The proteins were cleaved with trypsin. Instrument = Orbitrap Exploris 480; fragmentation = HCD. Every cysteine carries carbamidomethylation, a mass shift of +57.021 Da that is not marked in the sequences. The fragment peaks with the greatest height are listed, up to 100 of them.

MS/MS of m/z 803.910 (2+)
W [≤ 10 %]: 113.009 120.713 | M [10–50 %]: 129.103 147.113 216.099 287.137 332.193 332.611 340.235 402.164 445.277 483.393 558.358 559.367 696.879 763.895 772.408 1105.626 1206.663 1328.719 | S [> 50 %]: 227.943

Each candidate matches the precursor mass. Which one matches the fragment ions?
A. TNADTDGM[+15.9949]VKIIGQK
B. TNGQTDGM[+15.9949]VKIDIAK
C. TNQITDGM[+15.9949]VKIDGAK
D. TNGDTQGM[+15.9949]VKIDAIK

Candidate A. Totals of matched b and y ions: 7 for A, 3 for B, 2 for C and 2 for D.

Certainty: 99%
Identified fragments: 129.103 -> y1-18; 147.113 -> y1; 216.099 -> b2; 287.137 -> b3; 332.193 -> y3; 402.164 -> b4; 445.277 -> y4; 558.358 -> y5